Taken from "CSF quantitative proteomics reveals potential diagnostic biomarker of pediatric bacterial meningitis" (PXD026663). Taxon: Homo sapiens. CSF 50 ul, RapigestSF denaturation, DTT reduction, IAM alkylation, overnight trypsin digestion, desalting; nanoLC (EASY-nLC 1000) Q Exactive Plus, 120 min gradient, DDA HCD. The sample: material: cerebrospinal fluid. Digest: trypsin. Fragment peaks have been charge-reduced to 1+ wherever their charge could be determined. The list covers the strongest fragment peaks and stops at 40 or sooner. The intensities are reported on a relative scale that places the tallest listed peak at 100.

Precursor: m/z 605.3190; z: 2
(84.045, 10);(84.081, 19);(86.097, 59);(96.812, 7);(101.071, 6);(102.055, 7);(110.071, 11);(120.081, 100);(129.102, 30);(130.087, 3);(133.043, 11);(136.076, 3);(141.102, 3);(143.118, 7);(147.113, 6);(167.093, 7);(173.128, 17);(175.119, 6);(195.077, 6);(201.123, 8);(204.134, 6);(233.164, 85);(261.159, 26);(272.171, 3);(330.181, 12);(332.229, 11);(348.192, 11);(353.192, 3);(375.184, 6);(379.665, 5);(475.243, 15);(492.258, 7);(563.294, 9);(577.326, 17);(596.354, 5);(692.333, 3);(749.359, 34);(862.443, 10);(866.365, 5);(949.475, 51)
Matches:
* FISLGEAC(cam)K(cam)K (confidence 0.75)
* something else (confidence 0.25)
Precursor neutral mass: 1208.623 Da
Fragment annotation:
147.113  y(1) +K
332.229  y(2) +K(cam)
492.258  y(3) +C(cam)
563.294  y(4) +A
692.333  y(5) +E
749.359  y(6) +G
375.184  y(6)++
862.443  y(7) +L
949.475  y(8) +S
475.243  y(8)++
261.159  b(2) +FI
348.192  b(3) +S
129.102  y(1)-H2O
130.087  y(1)-NH3
330.181  b(3)-H2O
233.164  a(2)
173.128  IS-CO internal
201.123  IS internal
84.045  imm E-H2O
84.081  imm K-NH3
86.097  imm L/I
102.055  imm E
120.081  imm F
133.043  imm C(cam)